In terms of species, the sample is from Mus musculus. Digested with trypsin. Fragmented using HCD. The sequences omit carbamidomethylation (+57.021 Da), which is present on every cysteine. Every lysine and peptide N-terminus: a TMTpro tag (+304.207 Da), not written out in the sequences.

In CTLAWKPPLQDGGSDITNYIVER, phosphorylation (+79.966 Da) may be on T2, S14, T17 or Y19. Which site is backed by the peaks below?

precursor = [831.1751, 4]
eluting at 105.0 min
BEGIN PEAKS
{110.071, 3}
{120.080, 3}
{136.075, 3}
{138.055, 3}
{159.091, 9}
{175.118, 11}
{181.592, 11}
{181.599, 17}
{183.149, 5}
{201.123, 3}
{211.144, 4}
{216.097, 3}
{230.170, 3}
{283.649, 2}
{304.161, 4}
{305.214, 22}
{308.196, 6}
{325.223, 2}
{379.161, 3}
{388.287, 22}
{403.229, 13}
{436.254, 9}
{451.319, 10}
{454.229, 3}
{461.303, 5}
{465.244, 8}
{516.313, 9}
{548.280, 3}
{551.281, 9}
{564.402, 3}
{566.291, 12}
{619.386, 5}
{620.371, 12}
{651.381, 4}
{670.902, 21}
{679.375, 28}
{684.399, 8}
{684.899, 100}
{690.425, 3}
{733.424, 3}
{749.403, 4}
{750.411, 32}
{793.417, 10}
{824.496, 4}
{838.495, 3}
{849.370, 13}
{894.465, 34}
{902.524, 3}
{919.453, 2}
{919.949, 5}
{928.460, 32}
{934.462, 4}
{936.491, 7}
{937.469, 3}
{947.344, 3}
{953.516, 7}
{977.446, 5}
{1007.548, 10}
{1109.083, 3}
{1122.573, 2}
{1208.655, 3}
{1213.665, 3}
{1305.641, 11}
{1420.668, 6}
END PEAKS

Localized to S14: CTLAWKPPLQDGGS(ph)DITNYIVER. On the basis of y7 at 894.465, y8 at 1007.548 and y9 at 1122.573, the site that fits is S14, not T17. The modification must be on S14, not on Y19, to fit y6 at 793.417, y7 at 894.465 and y8 at 1007.548. Supporting ion data: b2 at 566.291, b6^2 at 684.899 and b4 at 750.411. Fit: S14, not T2.

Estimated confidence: 99%
Ion assignments: 136.075 [immonium Y], 159.091 [immonium W], 175.118 [y1], 183.149 [int(PL-CO)], 211.144 [int(PL)], 216.097 [int(TN)], 304.161 [y2], 305.214 [whole tag], 308.196 [int(PPL)], 379.161 [int(TNY)], 403.229 [y3], 436.254 [int(PPLQ)], 454.229 [int(PLQD)], 465.244 [b1], 516.313 [y4], 548.280 [b2-H2O], 551.281 [int(PPLQD)], 566.291 [b2], 619.386 [int(WK)], 651.381 [a3], 679.375 [b3], 684.899 [b6^2], 690.425 [int(AWK)], 733.424 [b7^2], 750.411 [b4], 793.417 [y6], 838.495 [b9^2], 894.465 [y7], 902.524 [b10^2], 928.460 [y17-H3PO4^2], 936.491 [b5], 977.446 [y17^2], 1007.548 [y8], 1109.083 [b15-H3PO4^2], 1122.573 [y9], 1305.641 [y12-H3PO4], 1420.668 [y13-H3PO4]